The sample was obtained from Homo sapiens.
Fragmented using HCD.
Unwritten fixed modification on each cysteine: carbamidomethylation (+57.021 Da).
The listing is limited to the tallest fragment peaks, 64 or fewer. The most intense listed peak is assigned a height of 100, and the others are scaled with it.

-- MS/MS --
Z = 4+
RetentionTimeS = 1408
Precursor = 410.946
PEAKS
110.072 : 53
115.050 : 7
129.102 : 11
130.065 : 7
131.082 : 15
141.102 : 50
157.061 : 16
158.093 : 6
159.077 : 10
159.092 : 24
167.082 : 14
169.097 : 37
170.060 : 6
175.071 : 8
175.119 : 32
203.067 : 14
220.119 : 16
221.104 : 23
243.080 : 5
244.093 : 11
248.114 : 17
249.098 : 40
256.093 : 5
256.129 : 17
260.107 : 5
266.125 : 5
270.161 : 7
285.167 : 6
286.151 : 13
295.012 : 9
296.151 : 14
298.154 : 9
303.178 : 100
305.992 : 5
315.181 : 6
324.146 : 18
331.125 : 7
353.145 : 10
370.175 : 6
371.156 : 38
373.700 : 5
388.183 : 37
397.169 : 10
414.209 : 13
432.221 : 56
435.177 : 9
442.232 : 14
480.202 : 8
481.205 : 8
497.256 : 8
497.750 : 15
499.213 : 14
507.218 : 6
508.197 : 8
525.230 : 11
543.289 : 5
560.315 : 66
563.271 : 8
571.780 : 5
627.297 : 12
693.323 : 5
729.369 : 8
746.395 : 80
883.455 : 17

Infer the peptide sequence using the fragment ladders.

The precursor is at m/z 410.946, its charge is 4+, and its neutral mass is 1639.755 Da.

y series from the C-terminal end, starting value H2O + H+ (19.018):
y1 175.119: +156.101 = R
y2 303.178: +128.059 = Q
y3 432.221: +129.043 = E
y4 560.315: +128.094 = K
y5 746.395: +186.080 = W
y6 883.455: +137.060 = H
From the last y ion up to MH+: 757.31 = a stretch of undetermined residues

b fragments, read from the N-terminus, starting with one proton (1.007):
b2 169.097: +168.090 = possibly A + P (order not shown)
b3 256.129: +87.032 = S
b4 371.156: +115.027 = D
b5 499.213: +128.057 = Q

Across the two ladders, b 499.213 to the complement of y 883.455: 259.10 = possibly C(+57.02) + V, or M + Q (order not shown)

Reading, N- to C-terminus: <gap 168.090>SDQ<gap 259.10>HWKEQR (unresolved stretches are given as masses).

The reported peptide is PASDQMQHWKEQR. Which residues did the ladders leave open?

PA accounts for the 168.090 gap (calc. 168.090).
MQ accounts for the 259.10 gap (calc. 259.099).
Whole peptide: calculated 1639.753 Da, measured 1639.755.

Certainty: 0.99
Assigned peaks:
y1 +R: 175.119
y2 +Q: 303.178
y3 +E: 432.221
y4 +K: 560.315
y5 +W: 746.395
y5^2: 373.700
y6 +H: 883.455
y6^2: 442.232
y8^2 +MQ: 571.780
y10^2 +DQ: 693.323
b2 +PA: 169.097
b3 +S: 256.129
b4 +D: 371.156
b5 +Q: 499.213
y1-NH3: 158.093
y2-H2O: 285.167
y2-NH3: 286.151
y3-H2O: 414.209
y4-NH3: 543.289
y5-NH3: 729.369
y7-H2O^2: 497.256
y7-NH3^2: 497.750
y8-NH3^2: 563.271
y9-NH3^2: 627.297
b4-H2O: 353.145
b5-H2O: 481.205
a2: 141.102
int(AS-CO): 131.082
int(AS): 159.077
int(SD-CO): 175.071
int(SD): 203.067
int(DQ): 244.093
int(QM): 260.107
int(QH): 266.125
int(HW-CO): 296.151
int(WK): 315.181
int(HW): 324.146
int(SDQ): 331.125
imm(H): 110.072
imm(W): 159.092